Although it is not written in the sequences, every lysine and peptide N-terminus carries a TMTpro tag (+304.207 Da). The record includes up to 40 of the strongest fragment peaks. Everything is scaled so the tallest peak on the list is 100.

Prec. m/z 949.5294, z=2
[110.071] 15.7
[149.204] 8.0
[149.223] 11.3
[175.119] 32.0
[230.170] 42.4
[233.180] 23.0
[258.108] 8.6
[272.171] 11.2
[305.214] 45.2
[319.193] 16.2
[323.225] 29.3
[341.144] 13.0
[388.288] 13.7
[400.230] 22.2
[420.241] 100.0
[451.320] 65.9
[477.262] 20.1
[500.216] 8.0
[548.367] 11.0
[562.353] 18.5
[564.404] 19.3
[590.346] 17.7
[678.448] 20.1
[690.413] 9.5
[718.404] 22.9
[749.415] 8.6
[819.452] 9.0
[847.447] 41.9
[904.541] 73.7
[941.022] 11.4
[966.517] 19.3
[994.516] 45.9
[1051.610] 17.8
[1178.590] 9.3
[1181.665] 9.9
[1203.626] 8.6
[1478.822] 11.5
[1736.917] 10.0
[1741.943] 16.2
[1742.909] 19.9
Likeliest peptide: N[+0.9840]GIQEFPENIK
Estimated probability: 99%
Calculated monoisotopic mass: 1897.0442 Da; Precursor error: +0.0 ppm; Protein match: Erbin (Erbin, Q80TH2); Protein's organism: Mus musculus; Neutral mass: 1897.044 Da
Ion assignments: 258.108 -> int(QE), 305.214 -> cleaved tag, 341.144 -> int(PEN), 420.241 -> b1, 451.320 -> y1, 477.262 -> b2, 562.353 -> a3, 564.404 -> y2, 590.346 -> b3, 678.448 -> y3, 690.413 -> a4, 718.404 -> b4, 819.452 -> a5, 847.447 -> b5, 904.541 -> y5, 941.022 -> precursor-NH3++, 966.517 -> a6, 994.516 -> b6, 1051.610 -> y6, 1478.822 -> y10

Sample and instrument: The sample originates from Mus musculus. Enzyme used for proteolysis: trypsin. Measured on Orbitrap Fusion Lumos.